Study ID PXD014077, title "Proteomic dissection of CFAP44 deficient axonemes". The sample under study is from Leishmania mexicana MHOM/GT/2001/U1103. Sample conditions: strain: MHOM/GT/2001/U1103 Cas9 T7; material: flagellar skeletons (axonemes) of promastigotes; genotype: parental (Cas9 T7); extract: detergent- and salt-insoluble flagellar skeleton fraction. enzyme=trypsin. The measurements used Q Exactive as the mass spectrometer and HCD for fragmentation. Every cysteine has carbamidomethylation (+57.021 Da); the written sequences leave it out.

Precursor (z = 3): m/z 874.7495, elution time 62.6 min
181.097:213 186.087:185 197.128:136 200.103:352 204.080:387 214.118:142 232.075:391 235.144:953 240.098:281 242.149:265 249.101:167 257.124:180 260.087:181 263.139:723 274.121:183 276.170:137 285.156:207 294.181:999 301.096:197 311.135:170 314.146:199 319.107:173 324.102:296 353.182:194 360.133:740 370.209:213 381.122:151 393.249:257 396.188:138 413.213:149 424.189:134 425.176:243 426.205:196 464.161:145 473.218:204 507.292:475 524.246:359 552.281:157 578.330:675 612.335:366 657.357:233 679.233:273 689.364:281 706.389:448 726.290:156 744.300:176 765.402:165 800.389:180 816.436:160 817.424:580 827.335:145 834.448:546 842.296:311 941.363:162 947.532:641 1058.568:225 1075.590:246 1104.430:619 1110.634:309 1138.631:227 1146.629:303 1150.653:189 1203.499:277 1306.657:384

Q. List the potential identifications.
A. YVYCGTTSGDVICAQLQQANVFK
ID confidence: 0.99

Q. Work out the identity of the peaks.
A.
294.181  y2
235.144  a2
360.133  internal-CAQ
263.139  b2
578.330  y5
947.532  y8
1104.430  b10
817.424  y14++
834.448  y7
507.292  y4
706.389  y6
232.075  internal-CA
204.080  internal-CA-CO
1306.657  y11
200.103  internal-AQ
1146.629  y10
324.102  internal-YC
689.364  y6-NH3
1203.499  b11
242.149  internal-QL
393.249  y3
1075.590  y9
1058.568  y9-NH3
370.209  internal-QLQ
285.156  internal-ANV
473.218  internal-ICAQ
314.146  internal-QAN
301.096  internal-CGT-H2O
426.205  b3
186.087  internal-AN
274.121  internal-IC
260.087  internal-SGD
257.124  internal-QQ
744.300  b6
319.107  internal-CGT
726.290  b6-H2O
381.122  internal-YCG
413.213  internal-QANV
827.335  b7-H2O
214.118  internal-NV
276.170  y2-H2O
197.128  y3++

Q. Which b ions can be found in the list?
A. b2, b3, b6, b10 and b11.

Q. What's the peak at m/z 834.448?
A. That peak, m/z 834.448, is y7: the last 7 residues (QQANVFK), charge 1+.